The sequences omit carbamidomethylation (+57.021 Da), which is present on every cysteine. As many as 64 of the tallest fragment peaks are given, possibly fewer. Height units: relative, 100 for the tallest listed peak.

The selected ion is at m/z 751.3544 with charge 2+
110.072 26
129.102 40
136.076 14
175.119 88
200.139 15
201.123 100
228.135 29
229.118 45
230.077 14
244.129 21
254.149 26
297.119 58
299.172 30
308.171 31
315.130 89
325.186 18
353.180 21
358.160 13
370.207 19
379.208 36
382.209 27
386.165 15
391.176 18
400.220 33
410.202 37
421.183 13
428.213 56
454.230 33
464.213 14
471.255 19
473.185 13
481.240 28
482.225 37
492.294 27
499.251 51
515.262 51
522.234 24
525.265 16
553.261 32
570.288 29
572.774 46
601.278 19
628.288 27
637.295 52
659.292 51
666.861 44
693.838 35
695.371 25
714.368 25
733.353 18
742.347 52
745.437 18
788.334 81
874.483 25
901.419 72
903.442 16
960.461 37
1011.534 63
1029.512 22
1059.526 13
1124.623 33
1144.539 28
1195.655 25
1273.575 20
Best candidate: DIEDKIEHTMDR
Match probability: 0.99
Theoretical neutral mass: 1500.6879 Da
Intensity explained: 46%
Backbone bonds with an ion: 10 of 11
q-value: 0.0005
From protein: Uncharacterized protein (PSYICH_LOCUS2983, A0A9P0CMK9)
Protein positions: 63-74
Neutral mass: 1500.694 Da
Specificity: one end was not made by the enzyme
Explained peaks: {"175.119": "y1", "421.183": "y3", "522.234": "y4", "659.292": "y5", "788.334": "y6", "901.419": "y7", "1029.512": "y8", "515.262": "y8^2+", "1144.539": "y9", "572.774": "y9^2+", "1273.575": "y10", "637.295": "y10^2+", "693.838": "y11^2+", "229.118": "b2", "358.160": "b3", "473.185": "b4", "601.278": "b5", "714.368": "b6", "628.288": "y10-18^2+", "482.225": "b8-17^2+", "201.123": "a2", "742.347": "prec-18^2+", "244.129": "internal DK", "481.240": "internal IEHT", "110.072": "immonium H"}

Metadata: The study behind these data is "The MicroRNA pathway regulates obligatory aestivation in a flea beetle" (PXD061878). Organism of origin: Psylliodes chrysocephalus. Sample conditions: material: whole body, adult females (pool of 4). Proteolysis was carried out with trypsin. MS2 spectra: HCD, acquired on Q Exactive.